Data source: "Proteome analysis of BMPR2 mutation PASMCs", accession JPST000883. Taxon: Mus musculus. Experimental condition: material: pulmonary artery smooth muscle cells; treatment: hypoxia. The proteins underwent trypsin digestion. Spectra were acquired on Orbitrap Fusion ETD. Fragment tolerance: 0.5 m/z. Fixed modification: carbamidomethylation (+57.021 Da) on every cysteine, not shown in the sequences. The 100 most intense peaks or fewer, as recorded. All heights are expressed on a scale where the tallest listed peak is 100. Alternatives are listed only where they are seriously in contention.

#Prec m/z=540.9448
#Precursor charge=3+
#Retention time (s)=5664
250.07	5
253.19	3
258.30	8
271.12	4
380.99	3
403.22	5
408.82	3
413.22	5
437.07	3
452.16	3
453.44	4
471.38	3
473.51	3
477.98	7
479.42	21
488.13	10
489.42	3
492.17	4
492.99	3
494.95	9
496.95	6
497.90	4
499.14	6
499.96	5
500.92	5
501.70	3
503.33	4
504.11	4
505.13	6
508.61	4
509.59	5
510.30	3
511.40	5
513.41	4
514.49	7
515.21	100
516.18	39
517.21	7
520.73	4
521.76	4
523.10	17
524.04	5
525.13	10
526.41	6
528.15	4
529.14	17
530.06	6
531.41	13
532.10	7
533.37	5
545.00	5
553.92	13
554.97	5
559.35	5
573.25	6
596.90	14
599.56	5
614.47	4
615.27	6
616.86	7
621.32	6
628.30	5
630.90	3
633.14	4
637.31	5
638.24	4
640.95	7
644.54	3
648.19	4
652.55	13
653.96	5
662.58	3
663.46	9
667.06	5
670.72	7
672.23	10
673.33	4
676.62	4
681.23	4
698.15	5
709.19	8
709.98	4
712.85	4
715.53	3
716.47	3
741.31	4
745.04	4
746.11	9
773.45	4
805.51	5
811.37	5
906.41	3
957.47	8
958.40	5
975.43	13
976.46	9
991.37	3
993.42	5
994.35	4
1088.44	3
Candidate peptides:
1) NYLDWLTSIPWGR [90%]
Modifications: none
Theoretical neutral mass: 1619.8096 Da
Mass error: +1.8 ppm
Bonds covered: 5 of 12
Protein's organism: Mus musculus
Stretches of unproven order: N1-Y2, L3-L6, P10-R13
Fragment annotation: 515.21 y4, 628.30 y5, 672.23 y11^2+, 805.51 b6, 906.41 b7, 993.42 b8, 553.92 b9^2+, 663.46 y11-18^2+, 975.43 b8-18, 488.13 b4-18 or b8-18^2+, 516.18 y4 isotope, 976.46 b8-18 isotope